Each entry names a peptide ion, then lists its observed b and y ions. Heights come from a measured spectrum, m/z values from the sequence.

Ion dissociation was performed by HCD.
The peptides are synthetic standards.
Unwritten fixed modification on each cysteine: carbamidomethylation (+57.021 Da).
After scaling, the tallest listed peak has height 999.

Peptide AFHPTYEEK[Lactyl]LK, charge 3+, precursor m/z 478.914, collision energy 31
147.113 ... 639 (y_1)
230.660 ... 49 (y_3^2)
260.197 ... 568 (y_2)
277.640 ... 36 (b_5^2)
295.181 ... 34 (y_4^2)
356.172 ... 951 (b_3)
359.171 ... 22 (b_6^2)
359.703 ... 18 (y_5^2)
453.224 ... 86 (b_4)
460.313 ... 535 (y_3)
491.758 ... 2 (y_7^2)
540.285 ... 60 (y_8^2)
554.272 ... 667 (b_5)
588.272 ... 7 (b_9^2)
589.356 ... 999 (y_4)
608.814 ... 50 (y_9^2)
717.336 ... 297 (b_6)
718.398 ... 635 (y_5)
846.378 ... 78 (b_7)
881.461 ... 123 (y_6)
975.421 ... 45 (b_8)
982.509 ... 66 (y_7)
1079.562 ... 152 (y_8)
1175.537 ... 26 (b_9)

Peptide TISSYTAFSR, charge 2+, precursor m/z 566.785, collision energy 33
175.119 ... 44 (y_1)
215.139 ... 146 (b_2)
262.151 ... 14 (y_2)
302.171 ... 23 (b_3)
372.687 ... 3 (y_6^2)
409.219 ... 28 (y_3)
480.257 ... 55 (y_4)
581.304 ... 127 (y_5)
744.367 ... 95 (y_6)
831.400 ... 135 (y_7)
871.420 ... 3 (b_8)
918.432 ... 999 (y_8)
1031.516 ... 10 (y_9)

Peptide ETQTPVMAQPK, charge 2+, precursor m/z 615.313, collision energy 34
147.113 ... 69 (y_1)
231.098 ... 47 (b_2)
244.166 ... 351 (y_2)
337.189 ... 7 (y_6^2)
359.156 ... 48 (b_3)
372.224 ... 71 (y_3)
385.715 ... 155 (y_7^2)
436.239 ... 13 (y_8^2)
443.261 ... 144 (y_4)
460.204 ... 31 (b_4)
574.302 ... 287 (y_5)
673.370 ... 112 (y_6)
770.423 ... 999 (y_7)
871.471 ... 240 (y_8)
999.529 ... 51 (y_9)

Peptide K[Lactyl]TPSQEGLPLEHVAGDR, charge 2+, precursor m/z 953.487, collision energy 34
175.119 ... 216 (y_1)
302.171 ... 160 (b_2)
418.204 ... 152 (y_4)
517.273 ... 88 (y_5)
654.332 ... 181 (y_6)
802.905 ... 261 (y_15^2)
896.458 ... 92 (y_8)
993.511 ... 999 (y_9)
1106.595 ... 67 (y_10)
1163.617 ... 561 (y_11)
1292.659 ... 198 (y_12)
1420.718 ... 71 (y_13)
1507.750 ... 77 (y_14)
1604.803 ... 212 (y_15)

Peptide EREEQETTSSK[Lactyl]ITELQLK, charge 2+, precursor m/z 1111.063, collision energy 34
147.113 ... 660 (y_1)
260.197 ... 999 (y_2)
388.255 ... 428 (y_3)
415.194 ... 159 (b_3)
501.340 ... 762 (y_4)
544.236 ... 278 (b_4)
630.382 ... 178 (y_5)
672.295 ... 445 (b_5)
689.310 ... 216 (b_11^2)
731.430 ... 461 (y_6)
745.852 ... 201 (b_12^2)
796.376 ... 406 (b_13^2)
801.337 ... 526 (b_6)
860.897 ... 216 (b_14^2)
902.385 ... 389 (b_7)
1003.433 ... 403 (b_8)
1090.465 ... 374 (b_9)
1177.497 ... 774 (b_10)
1377.613 ... 985 (b_11)
1490.697 ... 782 (b_12)
1591.745 ... 251 (b_13)
1720.787 ... 721 (b_14)
1833.871 ... 209 (b_15)
1961.930 ... 248 (b_16)

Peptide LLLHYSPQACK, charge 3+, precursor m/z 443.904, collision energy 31
147.113 ... 688 (y_1)
189.594 ... 5 (y_3^2)
227.175 ... 438 (b_2)
302.150 ... 496 (y_5^2)
307.143 ... 387 (y_2)
340.259 ... 12 (b_3)
345.666 ... 28 (y_6^2)
364.211 ... 59 (b_6^2)
378.181 ... 482 (y_3)
477.318 ... 148 (b_4)
495.727 ... 999 (y_8^2)
506.239 ... 259 (y_4)
512.285 ... 7 (b_9^2)
552.269 ... 391 (y_9^2)
603.292 ... 608 (y_5)
608.811 ... 321 (y_10^2)
640.382 ... 130 (b_5)
690.324 ... 360 (y_6)
727.414 ... 230 (b_6)
824.466 ... 3 (b_7)
853.387 ... 739 (y_7)
990.446 ... 98 (y_8)
1103.530 ... 10 (y_9)

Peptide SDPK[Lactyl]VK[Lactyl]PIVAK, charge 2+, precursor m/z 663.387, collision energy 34
147.113 ... 149 (y_1)
203.066 ... 41 (b_2)
218.150 ... 193 (y_2)
317.218 ... 98 (y_3)
500.235 ... 64 (b_4)
513.832 ... 35 (y_8^2)
527.355 ... 280 (y_5)
562.358 ... 999 (y_9^2)
727.471 ... 220 (y_6)
826.540 ... 244 (y_7)
1026.656 ... 130 (y_8)
1123.708 ... 91 (y_9)

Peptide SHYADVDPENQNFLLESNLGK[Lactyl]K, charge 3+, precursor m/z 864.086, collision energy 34
147.113 ... 241 (y_1)
225.098 ... 565 (b_2)
347.229 ... 189 (y_2)
388.162 ... 432 (b_3)
404.250 ... 400 (y_3)
459.199 ... 138 (b_4)
517.334 ... 191 (y_4)
564.733 ... 71 (b_10^2)
574.226 ... 276 (b_5)
628.763 ... 121 (b_11^2)
631.377 ... 142 (y_5)
673.294 ... 273 (b_6)
685.784 ... 69 (b_12^2)
718.409 ... 468 (y_6)
759.318 ... 172 (b_13^2)
788.321 ... 999 (b_7)
847.452 ... 673 (y_7)
960.536 ... 740 (y_8)
1014.416 ... 198 (b_9)
1073.620 ... 452 (y_9)
1128.459 ... 113 (b_10)
1220.688 ... 223 (y_10)
1256.518 ... 88 (b_11)
1334.731 ... 92 (y_11)
1370.561 ... 71 (b_12)

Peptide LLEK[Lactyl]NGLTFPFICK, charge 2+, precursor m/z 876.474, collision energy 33
147.113 ... 574 (y_1)
227.175 ... 999 (b_2)
356.218 ... 281 (b_3)
556.334 ... 225 (b_4)
670.377 ... 93 (b_5)
727.398 ... 132 (b_6)
912.465 ... 108 (y_7)
1082.570 ... 320 (y_9)

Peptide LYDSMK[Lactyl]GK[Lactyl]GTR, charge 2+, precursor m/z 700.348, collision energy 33
175.119 ... 96 (y_1)
276.167 ... 25 (y_2)
277.155 ... 141 (b_2)
333.188 ... 177 (y_3)
392.182 ... 100 (b_3)
395.725 ... 33 (y_6^2)
434.199 ... 17 (b_7^2)
461.245 ... 38 (y_7^2)
479.214 ... 56 (b_4)
504.761 ... 31 (y_8^2)
533.304 ... 80 (y_4)
534.258 ... 29 (b_8^2)
562.768 ... 14 (b_9^2)
590.326 ... 678 (y_5)
790.442 ... 461 (y_6)
921.482 ... 239 (y_7)
1008.514 ... 516 (y_8)
1123.541 ... 999 (y_9)
1124.529 ... 567 (b_9)
1286.604 ... 147 (y_10)